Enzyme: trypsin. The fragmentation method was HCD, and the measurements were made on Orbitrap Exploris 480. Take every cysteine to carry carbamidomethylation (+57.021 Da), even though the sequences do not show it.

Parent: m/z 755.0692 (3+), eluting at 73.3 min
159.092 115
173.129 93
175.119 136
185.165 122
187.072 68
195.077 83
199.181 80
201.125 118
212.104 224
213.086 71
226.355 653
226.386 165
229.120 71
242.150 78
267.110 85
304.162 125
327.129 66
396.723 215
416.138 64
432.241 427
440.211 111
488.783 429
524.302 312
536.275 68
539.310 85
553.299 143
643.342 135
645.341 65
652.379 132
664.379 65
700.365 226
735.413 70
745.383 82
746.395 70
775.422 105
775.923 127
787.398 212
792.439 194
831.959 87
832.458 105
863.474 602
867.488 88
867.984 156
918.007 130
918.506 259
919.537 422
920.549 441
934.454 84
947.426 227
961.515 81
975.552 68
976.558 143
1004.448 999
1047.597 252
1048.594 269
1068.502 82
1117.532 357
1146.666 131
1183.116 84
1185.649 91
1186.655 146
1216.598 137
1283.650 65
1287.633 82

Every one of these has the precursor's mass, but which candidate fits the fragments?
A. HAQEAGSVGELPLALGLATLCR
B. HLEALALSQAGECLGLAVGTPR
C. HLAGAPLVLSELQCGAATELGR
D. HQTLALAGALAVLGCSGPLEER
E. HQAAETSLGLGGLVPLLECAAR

D, peptide HQTLALAGALAVLGCSGPLEER.

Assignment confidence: 0.99
Peak labels:
| m/z | ion |
|---|---|
| 175.119 | y1 |
| 304.162 | y2 |
| 643.342 | y5 |
| 700.365 | y6 |
| 787.398 | y7 |
| 947.426 | y8 |
| 1004.448 | y9 |
| 1117.532 | y10 |
| 1216.598 | y11 |
| 1287.633 | y12 |
| 664.379 | b6 |
| 735.413 | b7 |
| 792.439 | b8 |
| 396.723 | b8++ |
| 863.474 | b9 |
| 432.241 | b9++ |
| 976.558 | b10 |
| 488.783 | b10++ |
| 1047.597 | b11 |
| 524.302 | b11++ |
| 1146.666 | b12 |
| 242.150 | internal-LAG |
| 1048.594 | b11 isotope |